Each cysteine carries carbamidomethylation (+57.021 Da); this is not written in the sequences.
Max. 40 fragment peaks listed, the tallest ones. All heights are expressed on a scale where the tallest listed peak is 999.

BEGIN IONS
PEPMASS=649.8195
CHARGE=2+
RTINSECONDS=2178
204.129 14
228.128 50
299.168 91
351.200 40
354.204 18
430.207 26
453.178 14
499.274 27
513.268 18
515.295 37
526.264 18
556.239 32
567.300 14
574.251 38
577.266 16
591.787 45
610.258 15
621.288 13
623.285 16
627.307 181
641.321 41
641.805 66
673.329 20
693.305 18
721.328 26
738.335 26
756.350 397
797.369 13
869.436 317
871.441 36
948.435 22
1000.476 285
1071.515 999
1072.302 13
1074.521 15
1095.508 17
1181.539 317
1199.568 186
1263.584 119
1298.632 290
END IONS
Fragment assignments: 204.129: y2 +GK; 351.200: y3 +F; 627.307: y5 +EF; 756.350: y6 +E; 869.436: y7 +L; 1000.476: y8 +M; 1071.515: y9 +A; 1199.568: y10 +Q; 228.128: b2 +VQ; 299.168: b3 +A; 430.207: b4 +M; 948.435: b8; 1095.508: b9 +F; 738.335: y6-H2O; 1181.539: y10-H2O; 526.264: b5-NH3; 1298.632: precursor
Potential peptides:
* VQAMLEEFFGK - very high
Modified residues: none
Elemental formula: C60H91N13O17S
Precursor error: -10.2 ppm
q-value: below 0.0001
From protein: Endoplasmic reticulum chaperone BiP (PDIGIT_LOCUS5104, A0A9W4U9G3)
Location: 393-403
Protein's organism: Periconia digitata
Stretches of unproven order: E7-F8, G10-K11

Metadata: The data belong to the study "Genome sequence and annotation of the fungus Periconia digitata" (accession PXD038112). The specimen is from Periconia digitata. Sample details: strain: Y3 (CNCM I-4278); material: mycelium. Proteins were proteolysed with trypsin. The experiment used timsTOF Pro as its mass spectrometer.